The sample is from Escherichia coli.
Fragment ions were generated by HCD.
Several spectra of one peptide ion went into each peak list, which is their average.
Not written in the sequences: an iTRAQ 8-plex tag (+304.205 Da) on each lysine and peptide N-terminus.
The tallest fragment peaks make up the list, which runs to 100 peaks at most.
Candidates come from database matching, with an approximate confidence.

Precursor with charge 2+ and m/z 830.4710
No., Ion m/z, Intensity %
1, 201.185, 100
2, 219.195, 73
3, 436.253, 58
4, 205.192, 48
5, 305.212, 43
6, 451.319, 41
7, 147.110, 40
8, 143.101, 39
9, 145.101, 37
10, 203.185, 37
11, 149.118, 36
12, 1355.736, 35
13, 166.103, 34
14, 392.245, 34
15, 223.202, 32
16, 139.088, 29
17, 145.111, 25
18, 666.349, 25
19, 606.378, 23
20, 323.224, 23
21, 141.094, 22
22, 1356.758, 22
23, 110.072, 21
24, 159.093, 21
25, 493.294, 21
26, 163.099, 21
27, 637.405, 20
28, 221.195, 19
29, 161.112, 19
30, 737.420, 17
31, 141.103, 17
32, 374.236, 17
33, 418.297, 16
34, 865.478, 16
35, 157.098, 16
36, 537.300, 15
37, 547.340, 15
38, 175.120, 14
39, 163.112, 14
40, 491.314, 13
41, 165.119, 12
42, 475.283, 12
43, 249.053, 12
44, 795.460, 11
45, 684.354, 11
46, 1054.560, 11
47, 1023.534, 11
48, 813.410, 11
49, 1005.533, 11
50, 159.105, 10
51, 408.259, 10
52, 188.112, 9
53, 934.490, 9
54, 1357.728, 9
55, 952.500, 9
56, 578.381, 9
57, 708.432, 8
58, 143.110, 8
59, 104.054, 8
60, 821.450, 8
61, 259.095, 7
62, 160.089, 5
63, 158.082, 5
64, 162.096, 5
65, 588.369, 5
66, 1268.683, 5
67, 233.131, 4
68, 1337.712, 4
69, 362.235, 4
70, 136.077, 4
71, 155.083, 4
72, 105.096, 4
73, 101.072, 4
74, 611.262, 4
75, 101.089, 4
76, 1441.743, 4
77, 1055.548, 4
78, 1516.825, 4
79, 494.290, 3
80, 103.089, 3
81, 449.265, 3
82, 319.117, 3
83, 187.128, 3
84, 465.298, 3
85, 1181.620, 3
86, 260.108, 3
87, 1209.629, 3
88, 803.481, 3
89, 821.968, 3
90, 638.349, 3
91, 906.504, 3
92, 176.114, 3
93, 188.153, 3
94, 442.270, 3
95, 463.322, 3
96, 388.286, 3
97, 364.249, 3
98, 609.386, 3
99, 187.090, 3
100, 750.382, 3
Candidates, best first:
1. STIMQSAWK	0.99
Modified residues: only the fixed ones | Monoisotopic mass: 1658.9275 Da | Taxon: Escherichia coli | Stretches of unproven order: none
Matched peaks:
305.212: tag ion
451.319: y1
392.245: b1
606.378: b3
159.093: W immonium
493.294: b2
637.405: y2
737.420: b4
865.478: b5
475.283: b2-H2O
795.460: y4
1054.560: y6
1023.534: b7
1005.533: b7-H2O
934.490: b6-H2O
952.500: b6
578.381: a3
708.432: y3
104.054: M immonium
821.450: p-H2O^2+
588.369: b3-H2O
1268.683: y8
101.072: Q immonium
1055.548: y6 M+1
494.290: b2 M+1
465.298: a2
1181.620: a8
1209.629: b8
821.968: p-NH3^2+
906.504: y5-NH3
364.249: a1